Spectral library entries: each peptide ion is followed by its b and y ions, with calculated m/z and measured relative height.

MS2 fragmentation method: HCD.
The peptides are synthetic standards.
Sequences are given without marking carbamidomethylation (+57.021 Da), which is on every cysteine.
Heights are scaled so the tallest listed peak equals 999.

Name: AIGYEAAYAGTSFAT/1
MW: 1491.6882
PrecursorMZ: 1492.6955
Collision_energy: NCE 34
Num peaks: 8
185.128 393 b2
242.150 494 b3
405.213 296 b4
534.256 578 b5
605.293 839 b6
676.330 999 b7
839.393 196 b8
910.430 158 b9

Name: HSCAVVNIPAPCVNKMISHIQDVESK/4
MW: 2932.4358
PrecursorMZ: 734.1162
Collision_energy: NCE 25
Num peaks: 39
147.113 28 y1
225.098 39 b2
234.145 90 y2
278.121 48 b5(2+)
327.655 142 b6(2+)
363.187 19 y3
384.677 212 b7(2+)
441.219 195 b8(2+)
456.166 52 b4
462.256 78 y4
478.246 22 y8(2+)
489.745 44 b9(2+)
521.762 15 y9(2+)
543.287 25 y14(3+)
555.234 303 b5
577.283 15 y5
628.982 535 y16(3+)
652.661 22 y17(3+)
654.303 219 b6
685.012 774 y18(3+)
705.341 46 y6
707.872 11 y12(2+)
722.706 55 y19(3+)
743.708 17 b20(3+)
764.893 18 y13(2+)
768.346 857 b7
793.743 19 y21(3+)
814.427 16 y14(2+)
818.425 39 y7
881.430 415 b8
894.443 50 y15(2+)
942.969 474 y16(2+)
978.483 86 b9
978.487 86 y17(2+)
1027.014 999 y18(2+)
1042.516 29 y9
1049.520 50 b10
1083.556 30 y19(2+)
1140.577 33 y20(2+)

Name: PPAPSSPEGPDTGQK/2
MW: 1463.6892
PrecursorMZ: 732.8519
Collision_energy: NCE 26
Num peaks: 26
147.113 186 y1
195.113 107 b2
266.150 467 b3
275.171 33 y2
332.193 152 y3
363.203 26 b4
433.241 999 y4
450.235 56 b5
537.267 227 b6
600.281 505 y12(2+)
635.799 297 y13(2+)
645.320 94 y6
684.326 718 y14(2+)
702.342 305 y7
763.362 337 b8
820.384 120 b9
928.437 380 y9
1015.469 103 y10
1032.463 847 b11
1102.501 36 y11
1133.511 100 b12
1190.532 96 b13
1199.554 572 y12
1270.591 159 y13
1318.591 160 b14
1367.644 85 y14

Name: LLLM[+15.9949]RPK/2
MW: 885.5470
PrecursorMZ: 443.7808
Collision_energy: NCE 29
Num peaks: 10
147.113 8 y1
227.175 403 b2
244.166 47 y2
330.697 312 y5(2+)
340.259 19 b3
387.239 365 y6(2+)
400.267 69 y3
547.302 335 y4
660.386 999 y5
773.470 225 y6

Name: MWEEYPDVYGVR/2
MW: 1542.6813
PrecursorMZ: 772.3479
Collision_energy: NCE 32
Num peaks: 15
175.119 113 y1
318.127 400 b2
331.209 51 y3
403.214 30 y7(2+)
447.170 174 b3
494.272 86 y4
576.212 78 b4
593.341 349 y5
708.367 60 y6
739.276 20 b5
805.420 999 y7
968.484 370 y8
1097.526 348 y9
1226.569 503 y10
1412.648 39 y11

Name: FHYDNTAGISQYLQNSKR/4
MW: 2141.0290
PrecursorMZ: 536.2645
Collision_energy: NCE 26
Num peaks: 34
175.119 26 y1
285.135 46 b2
303.214 3 y2
316.677 6 y5(2+)
339.138 5 b5(2+)
373.219 27 y6(2+)
375.200 32 y9(3+)
389.661 99 b6(2+)
390.246 14 y3
412.895 15 y10(3+)
425.180 15 b7(2+)
431.902 5 y11(3+)
448.198 23 b3
453.691 14 b8(2+)
454.751 105 y7(2+)
455.581 11 y12(3+)
504.289 50 y4
518.780 89 y8(2+)
562.296 663 y9(2+)
563.225 16 b4
618.838 93 y10(2+)
632.347 78 y5
647.349 999 y11(2+)
677.268 88 b5
682.868 192 y12(2+)
733.392 6 y13(2+)
745.432 76 y6
778.315 180 b6
849.353 29 b7
906.374 139 b8
908.495 76 y7
1019.458 11 b9
1036.553 14 y8
1123.585 26 y9

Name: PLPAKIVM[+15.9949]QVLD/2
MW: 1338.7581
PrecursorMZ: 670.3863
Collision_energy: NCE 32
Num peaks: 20
134.045 32 y1
211.144 999 b2
247.129 275 y2
308.197 23 b3
346.197 18 y3
379.234 67 b4
497.791 254 b9(2+)
507.329 35 b5
547.326 59 b10(2+)
565.318 47 y10(2+)
620.413 56 b6
621.291 32 y5
719.481 67 b7
866.517 87 b8
961.539 35 y8
994.575 119 b9
1032.576 30 y9
1093.644 92 b10
1129.629 483 y10
1242.713 14 y11

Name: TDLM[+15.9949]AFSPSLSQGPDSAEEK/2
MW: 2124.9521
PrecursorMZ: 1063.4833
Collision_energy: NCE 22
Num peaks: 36
147.113 31 y1
276.155 51 y2
330.166 38 b3
405.198 54 y3
476.235 47 y4
477.201 141 b4
548.238 199 b5
563.267 59 y5
678.294 8 y6
695.307 410 b6
716.334 6 y14(2+)
775.347 71 y7
782.339 405 b7
825.386 8 y16(2+)
832.368 225 y8
879.392 21 b8
898.904 140 y17(2+)
955.446 112 y18(2+)
960.427 78 y9
966.424 33 b9
1047.459 308 y10
1079.508 134 b10
1160.543 69 y11
1166.540 61 b11
1247.575 48 y12
1294.598 77 b12
1344.628 999 y13
1351.620 34 b13
1431.660 678 y14
1563.700 9 b15
1578.728 209 y15
1649.765 139 y16
1650.732 63 b16
1721.769 31 b17
1850.811 23 b18
1979.854 10 b19

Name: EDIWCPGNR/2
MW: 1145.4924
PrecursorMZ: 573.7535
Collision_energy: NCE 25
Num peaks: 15
175.119 21 y1
245.077 302 b2
289.162 8 y2
302.137 26 y5(2+)
346.183 31 y3
358.161 241 b3
395.177 151 y6(2+)
443.236 999 y4
451.719 106 y7(2+)
544.240 108 b4
603.267 829 y5
704.271 90 b5
789.346 716 y6
902.430 82 y7
1017.457 10 y8

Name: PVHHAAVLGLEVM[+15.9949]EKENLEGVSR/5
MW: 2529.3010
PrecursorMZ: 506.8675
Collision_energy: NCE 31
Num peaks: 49
175.119 74 y1
181.113 15 y3(2+)
197.128 19 b2
209.624 18 y4(2+)
236.127 15 b4(2+)
262.151 220 y2
271.645 38 b5(2+)
274.145 6 y5(2+)
307.164 132 b6(2+)
330.687 14 y6(2+)
334.187 30 b3
356.698 149 b7(2+)
361.219 56 y3
413.240 137 b8(2+)
418.241 999 y4
441.751 521 b9(2+)
469.570 9 y12(3+)
471.246 39 b4
498.293 197 b10(2+)
516.278 52 y9(2+)
542.283 45 b5
543.292 20 b15(3+)
547.283 368 y5
550.279 9 y14(3+)
562.814 239 b11(2+)
569.286 15 y15(3+)
580.799 34 y10(2+)
586.307 26 b16(3+)
612.348 35 b12(2+)
613.320 120 b6
654.317 188 y11(2+)
660.367 35 y6
685.866 27 b13(2+)
687.361 10 y19(3+)
703.851 67 y12(2+)
712.389 171 b7
750.387 34 b14(2+)
768.372 12 y13(2+)
774.410 20 y7
814.435 25 b15(2+)
825.473 61 b8
878.956 67 b16(2+)
882.494 165 b9
903.453 31 y8
935.978 87 b17(2+)
995.578 36 b10
1031.548 12 y9
1124.621 26 b11
1160.591 12 y10

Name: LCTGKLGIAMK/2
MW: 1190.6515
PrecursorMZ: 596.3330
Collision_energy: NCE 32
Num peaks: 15
147.113 634 y1
274.122 370 b2
278.153 227 y2
349.190 190 y3
375.170 139 b3
459.776 86 y9(2+)
519.296 248 y5
539.791 721 y10(2+)
632.380 227 y6
760.475 110 y7
817.496 417 y8
914.513 92 b9
918.544 999 y9
1045.553 88 b10
1078.575 161 y10

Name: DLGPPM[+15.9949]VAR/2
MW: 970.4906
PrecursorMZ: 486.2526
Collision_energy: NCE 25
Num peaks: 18
175.119 26 y1
229.118 276 b2
246.156 29 y2
286.140 103 b3
295.160 57 y5(2+)
343.686 884 y6(2+)
345.224 25 y3
372.197 999 y7(2+)
383.193 28 b4
428.739 34 y8(2+)
480.245 3 b5
492.260 22 y4
589.313 378 y5
627.281 4 b6
686.365 226 y6
726.349 5 b7
743.387 592 y7
797.386 3 b8

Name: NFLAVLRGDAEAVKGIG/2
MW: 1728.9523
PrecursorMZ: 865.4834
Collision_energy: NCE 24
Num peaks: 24
262.119 47 b2
374.240 298 y4
375.203 50 b3
446.240 48 b4
473.308 39 y5
544.345 51 y6
545.308 18 b5
593.814 111 b11(2+)
629.333 156 b12(2+)
678.867 95 b13(2+)
734.928 32 y15(2+)
742.915 29 b14(2+)
744.425 92 y8
771.425 673 b15(2+)
827.967 999 b16(2+)
916.473 25 y10
986.542 98 b9
1057.579 37 b10
1072.575 27 y11
1186.621 134 b11
1257.659 214 b12
1284.727 29 y13
1355.764 22 y14
1356.727 604 b13

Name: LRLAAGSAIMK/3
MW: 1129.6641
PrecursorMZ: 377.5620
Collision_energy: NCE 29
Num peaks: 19
147.113 620 y1
192.142 12 b3(2+)
227.660 29 b4(2+)
263.179 13 b5(2+)
270.192 400 b2
275.157 33 y5(2+)
278.153 832 y2
383.277 432 b3
391.237 360 y3
454.314 999 b4
462.274 372 y4
525.351 286 b5
549.307 167 y5
582.372 394 b6
606.328 394 y6
669.404 120 b7
677.365 120 y7
740.441 98 b8
853.525 11 b9